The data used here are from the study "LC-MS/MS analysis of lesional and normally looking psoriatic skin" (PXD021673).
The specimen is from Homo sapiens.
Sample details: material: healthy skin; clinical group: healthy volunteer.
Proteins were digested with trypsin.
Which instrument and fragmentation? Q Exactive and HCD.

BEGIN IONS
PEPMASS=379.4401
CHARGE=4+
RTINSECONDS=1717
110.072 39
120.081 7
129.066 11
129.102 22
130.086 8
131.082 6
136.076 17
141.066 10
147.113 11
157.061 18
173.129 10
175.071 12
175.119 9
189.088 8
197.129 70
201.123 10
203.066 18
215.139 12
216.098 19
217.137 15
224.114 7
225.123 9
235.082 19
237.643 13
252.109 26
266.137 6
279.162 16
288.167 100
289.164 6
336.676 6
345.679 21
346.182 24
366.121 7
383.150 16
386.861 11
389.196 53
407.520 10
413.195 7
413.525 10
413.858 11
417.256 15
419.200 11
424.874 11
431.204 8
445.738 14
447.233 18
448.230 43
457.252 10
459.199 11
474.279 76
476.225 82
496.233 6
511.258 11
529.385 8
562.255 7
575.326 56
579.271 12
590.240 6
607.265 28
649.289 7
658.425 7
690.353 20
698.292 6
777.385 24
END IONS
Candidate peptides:
1. ELNHMLSDTGNRK: 0.99
Theoretical neutral mass: 1513.7307 Da
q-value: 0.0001
Organism: Homo sapiens
Marked peaks: y5++ = 288.17, b4-H2O = 476.23, y4 = 474.28, y5 = 575.33, y7++ = 389.20, imm H = 110.07, b5-H2O = 607.27, int. NH = 252.11, y7 = 777.39, y1-H2O = 129.10, y6++ = 345.68, y6 = 690.35, int. SD = 203.07, int. NHM = 383.15, y5-H2O++ = 279.16, y3 = 417.26, y8++ = 445.74, y4++ = 237.64, a2 = 215.14, int. SD-CO = 175.07, y9++ = 511.26, y10+++ = 386.86, y1 = 147.11, y11+++ = 424.87, y4-NH3 = 457.25, int. LS = 201.12, int. LS-CO = 173.13, b2-H2O = 225.12, y1-NH3 = 130.09, int. NH-CO = 224.11, b7++ = 413.20, y6-H2O++ = 336.68, int. LNHM = 496.23